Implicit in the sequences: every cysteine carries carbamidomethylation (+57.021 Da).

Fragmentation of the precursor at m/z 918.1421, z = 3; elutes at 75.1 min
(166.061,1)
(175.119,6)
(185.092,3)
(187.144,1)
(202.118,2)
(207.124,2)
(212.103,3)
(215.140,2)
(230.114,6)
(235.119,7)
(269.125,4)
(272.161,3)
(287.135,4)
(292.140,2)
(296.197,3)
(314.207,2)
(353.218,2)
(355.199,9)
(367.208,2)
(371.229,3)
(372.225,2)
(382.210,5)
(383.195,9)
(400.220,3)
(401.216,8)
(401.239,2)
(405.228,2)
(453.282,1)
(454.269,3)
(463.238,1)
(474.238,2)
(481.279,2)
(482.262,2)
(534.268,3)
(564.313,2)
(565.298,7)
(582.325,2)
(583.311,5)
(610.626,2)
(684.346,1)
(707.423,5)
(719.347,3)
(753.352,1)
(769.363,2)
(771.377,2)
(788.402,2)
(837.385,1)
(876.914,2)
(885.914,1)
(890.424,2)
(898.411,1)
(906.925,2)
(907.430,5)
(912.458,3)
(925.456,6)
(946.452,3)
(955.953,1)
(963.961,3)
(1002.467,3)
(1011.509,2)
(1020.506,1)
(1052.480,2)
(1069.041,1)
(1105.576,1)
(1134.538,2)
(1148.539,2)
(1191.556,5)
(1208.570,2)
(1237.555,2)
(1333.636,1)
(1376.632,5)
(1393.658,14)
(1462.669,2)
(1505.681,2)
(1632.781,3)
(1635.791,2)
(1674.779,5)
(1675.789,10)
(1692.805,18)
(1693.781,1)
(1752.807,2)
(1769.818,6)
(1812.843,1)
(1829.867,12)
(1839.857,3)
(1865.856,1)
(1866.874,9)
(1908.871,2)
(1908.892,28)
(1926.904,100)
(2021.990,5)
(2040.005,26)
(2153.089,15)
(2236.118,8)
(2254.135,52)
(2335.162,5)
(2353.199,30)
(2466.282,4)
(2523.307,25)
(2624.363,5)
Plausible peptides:
1. QTGLVTLLPHGLEGQGPEHSSGRPER	confident, 99%
Monoisotopic mass: 2751.4052 Da
Mass error: -0.3 ppm
Matched intensity: 81%
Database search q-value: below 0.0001
Precursor neutral mass: 2751.404 Da
Peak annotations:
m/z 175.119: y1
m/z 187.144: int(TL-CO)
m/z 202.118: a2
m/z 207.124: int(PH-CO)
m/z 212.103: b2-H2O
m/z 215.140: int(TL)
m/z 230.114: b2
m/z 235.119: int(PH)
m/z 269.125: b3-H2O
m/z 272.161: int(TGL)
m/z 287.135: b3
m/z 292.140: int(PHG)
m/z 296.197: int(LVT-H2O)
m/z 314.207: int(LVT)
m/z 371.229: int(TGLV)
m/z 372.225: a4
m/z 382.210: b4-H2O
m/z 383.195: b4-NH3
m/z 400.220: b4
m/z 401.216: y3
m/z 405.228: int(LPHG)
m/z 463.238: y8++
m/z 481.279: b5-H2O
m/z 482.262: b5-NH3
m/z 534.268: int(PHGLE)
m/z 582.325: b6-H2O
m/z 583.311: b6-NH3
m/z 684.346: y6-NH3
m/z 771.377: y7-NH3
m/z 788.402: y7
m/z 906.925: y17-NH3++
m/z 925.456: y8
m/z 963.961: y18++
m/z 1011.509: y19-H2O++
m/z 1020.506: y19++
m/z 1134.538: y10-NH3
m/z 1191.556: y11-NH3
m/z 1208.570: y11
m/z 1376.632: y13-NH3
m/z 1393.658: y13
m/z 1505.681: y14-NH3
m/z 1635.791: y15
m/z 1675.789: y16-NH3
m/z 1692.805: y16
m/z 1812.843: y17-NH3
m/z 1829.867: y17
m/z 1908.892: y18-H2O
m/z 1926.904: y18
m/z 2021.990: y19-H2O
m/z 2040.005: y19
m/z 2153.089: y20
m/z 2236.118: y21-H2O
m/z 2254.135: y21
m/z 2335.162: b23-NH3
m/z 2353.199: y22
m/z 2466.282: y23
m/z 2523.307: y24
m/z 2624.363: y25

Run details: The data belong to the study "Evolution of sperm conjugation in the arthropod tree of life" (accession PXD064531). Digestion of the proteins employed trypsin. Analysis was carried out on Orbitrap Fusion Lumos.